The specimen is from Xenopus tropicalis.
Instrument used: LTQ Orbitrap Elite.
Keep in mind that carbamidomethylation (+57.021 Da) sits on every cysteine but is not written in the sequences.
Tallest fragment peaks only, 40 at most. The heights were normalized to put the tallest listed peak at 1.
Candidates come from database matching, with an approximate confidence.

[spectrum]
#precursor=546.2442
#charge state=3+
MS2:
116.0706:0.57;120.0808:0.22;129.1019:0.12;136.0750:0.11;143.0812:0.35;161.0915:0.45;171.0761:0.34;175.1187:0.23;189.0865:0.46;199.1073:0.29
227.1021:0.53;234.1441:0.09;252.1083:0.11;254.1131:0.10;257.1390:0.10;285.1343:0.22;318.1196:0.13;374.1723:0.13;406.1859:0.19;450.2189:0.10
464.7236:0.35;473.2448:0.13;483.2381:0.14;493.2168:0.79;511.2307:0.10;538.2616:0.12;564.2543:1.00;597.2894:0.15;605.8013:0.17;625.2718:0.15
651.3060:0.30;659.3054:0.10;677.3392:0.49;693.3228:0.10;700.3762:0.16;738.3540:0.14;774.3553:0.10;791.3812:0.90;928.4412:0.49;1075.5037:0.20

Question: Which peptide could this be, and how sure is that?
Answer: {"STM(ox)PEFHNLASACR": "high"}

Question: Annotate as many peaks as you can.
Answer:
m/z 175.12: y(1)+
m/z 406.19: y(3)+
m/z 493.22: y(4)+
m/z 564.25: y(5)+
m/z 677.34: y(6)+
m/z 791.38: y(7)+
m/z 928.44: y(8)+
m/z 464.72: y(8)++
m/z 1075.50: y(9)+
m/z 538.26: y(9)++
m/z 651.31: y(11)++
m/z 189.09: b(2)+
m/z 774.36: y(7)-NH3+
m/z 171.08: b(2)-H2O+
m/z 161.09: a(2)+
m/z 199.11: PE-CO internal
m/z 227.10: PE internal
m/z 252.11: HN internal
m/z 257.14: FH-CO internal
m/z 285.13: FH internal
m/z 374.17: PEF internal
m/z 511.23: PEFH internal
m/z 625.27: PEFHN internal
m/z 738.35: PEFHNL internal
m/z 120.08: immonium F

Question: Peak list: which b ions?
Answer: b2.

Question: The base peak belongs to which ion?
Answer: At m/z 564.2543 the ion is y(5)+, which denotes the last 5 residues (ASACR), charge 1+.

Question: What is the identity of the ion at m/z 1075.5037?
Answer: Ion: y(9)+. m/z: 1075.5037. Corresponds to the last 9 residues (FHNLASACR), charge 1+.

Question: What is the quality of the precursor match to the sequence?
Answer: Referenced to the computed m/z of 546.2451, the error is -1.6 ppm.